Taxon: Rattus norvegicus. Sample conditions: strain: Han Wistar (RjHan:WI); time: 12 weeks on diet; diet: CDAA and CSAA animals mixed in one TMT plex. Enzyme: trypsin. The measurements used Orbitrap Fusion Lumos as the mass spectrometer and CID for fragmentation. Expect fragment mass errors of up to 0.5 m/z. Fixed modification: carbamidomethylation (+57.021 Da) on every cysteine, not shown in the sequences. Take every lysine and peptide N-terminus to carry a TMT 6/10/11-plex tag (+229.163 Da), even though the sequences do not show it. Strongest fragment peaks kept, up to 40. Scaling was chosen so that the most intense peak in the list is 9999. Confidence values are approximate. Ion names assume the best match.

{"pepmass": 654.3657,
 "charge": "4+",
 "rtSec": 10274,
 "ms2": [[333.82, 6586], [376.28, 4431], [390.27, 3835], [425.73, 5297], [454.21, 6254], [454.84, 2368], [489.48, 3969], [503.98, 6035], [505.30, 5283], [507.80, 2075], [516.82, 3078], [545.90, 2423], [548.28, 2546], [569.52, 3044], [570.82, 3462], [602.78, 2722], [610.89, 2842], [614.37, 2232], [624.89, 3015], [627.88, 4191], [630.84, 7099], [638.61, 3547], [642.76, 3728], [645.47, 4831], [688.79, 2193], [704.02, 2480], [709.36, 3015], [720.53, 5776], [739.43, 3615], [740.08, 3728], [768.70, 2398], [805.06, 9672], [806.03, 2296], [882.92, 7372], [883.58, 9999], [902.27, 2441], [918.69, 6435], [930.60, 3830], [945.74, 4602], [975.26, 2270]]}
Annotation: 333.82 [b4(2+)], 390.27 [b5(2+)], 425.73 [b6(2+)], 503.98 [b8(2+)], 548.28 [y4], 569.52 [b9(2+)], 570.82 [b12(3+)], 610.89 [b10-H2O(2+)], 688.79 [y9(2+) or y16(3+)], 739.43 [y10(2+)], 805.06 [y11(2+)], 882.92 [y13(2+)], 918.69 [y14(2+)], 975.26 [y15(2+)]
Sequence: AHLDIAGVMTNKDEIPYLR, probability 99%
PTMs: only the fixed ones
Chemical formula: C111[13C]8H194N28[15N]2O33S
Monoisotopic mass: 2613.4354 Da
Precursor mass error: -0.7 ppm
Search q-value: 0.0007
Precursor neutral mass: 2613.434 Da
Cleavage: one end was not made by the enzyme
Order not fixed by the main ion series: A1-D4, G7-V8, T10-K12, D13-I15, P16-R19